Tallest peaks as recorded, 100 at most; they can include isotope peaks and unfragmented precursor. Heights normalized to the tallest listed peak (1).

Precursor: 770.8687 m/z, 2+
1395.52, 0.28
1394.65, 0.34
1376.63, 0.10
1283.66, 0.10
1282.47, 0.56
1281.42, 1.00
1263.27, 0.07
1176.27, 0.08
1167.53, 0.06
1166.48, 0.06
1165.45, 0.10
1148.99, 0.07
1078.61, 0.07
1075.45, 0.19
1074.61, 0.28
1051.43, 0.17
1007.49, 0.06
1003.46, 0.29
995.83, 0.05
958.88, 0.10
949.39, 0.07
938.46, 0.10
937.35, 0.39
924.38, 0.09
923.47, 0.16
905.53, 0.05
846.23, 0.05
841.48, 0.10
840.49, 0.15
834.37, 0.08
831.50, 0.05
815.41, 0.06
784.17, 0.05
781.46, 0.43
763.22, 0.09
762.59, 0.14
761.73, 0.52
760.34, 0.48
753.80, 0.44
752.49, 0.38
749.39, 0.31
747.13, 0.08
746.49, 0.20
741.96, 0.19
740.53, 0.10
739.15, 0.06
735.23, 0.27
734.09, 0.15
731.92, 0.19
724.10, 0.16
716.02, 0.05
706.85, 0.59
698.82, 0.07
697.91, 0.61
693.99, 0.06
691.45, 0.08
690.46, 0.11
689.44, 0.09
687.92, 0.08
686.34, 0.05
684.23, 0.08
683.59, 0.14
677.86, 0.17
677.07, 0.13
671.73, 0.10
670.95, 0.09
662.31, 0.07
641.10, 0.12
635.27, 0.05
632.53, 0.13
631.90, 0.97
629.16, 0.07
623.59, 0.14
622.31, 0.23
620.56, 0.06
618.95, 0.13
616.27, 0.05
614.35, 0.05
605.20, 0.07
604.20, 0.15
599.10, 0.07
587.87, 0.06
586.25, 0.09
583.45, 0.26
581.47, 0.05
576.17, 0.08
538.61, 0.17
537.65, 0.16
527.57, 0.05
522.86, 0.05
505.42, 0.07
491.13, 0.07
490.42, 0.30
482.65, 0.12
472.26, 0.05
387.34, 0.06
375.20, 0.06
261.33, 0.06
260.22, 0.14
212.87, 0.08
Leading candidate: YDSTHGVYKDDIK, almost certain, 99%
Elemental formula: C68H101N17O24
Error: +1.5 ppm
Explained intensity: 47%
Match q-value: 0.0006
Organism: Ceratopteris richardii
Neutral mass: 1539.723 Da
Fragment assignments: 1281.42 is b11, 631.90 is y11(2+), 697.91 is b12(2+), 1282.47 is b11 iso1, 761.73 is parent-18(2+), 760.34 is b7, 781.46 is y6, 937.35 is y8, 1394.65 is b12, 490.42 is y4, 1074.61 is y9, 1395.52 is b12 iso1, 1075.45 is y9 iso1, 1051.43 is b9, 923.47 is b8, 604.20 is b5, 260.22 is y2, 938.46 is y8 iso1, 1376.63 is b12-18, 586.25 is b5-18, 924.38 is b8 iso1, 576.17 is a5, 605.20 is b5 iso1, 375.20 is y3, 905.53 is b8-18, 472.26 is y4-18

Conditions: The sample is from Ceratopteris richardii. Frozen fronds powdered, extracted in Tris/NaCl/NP40 buffer, fractionated by SEC (BioSep SEC-s4000), SP3 bead digestion with trypsin, C18 desalting, Orbitrap Fusion data-dependent CID, 75 min gradient. Experimental condition: run type: fraction series; material: frond extract; extract: native extract, size exclusion chromatography. Proteins were digested with trypsin. The instrument was Orbitrap Fusion. Fragment m/z values are accurate only to about 0.5.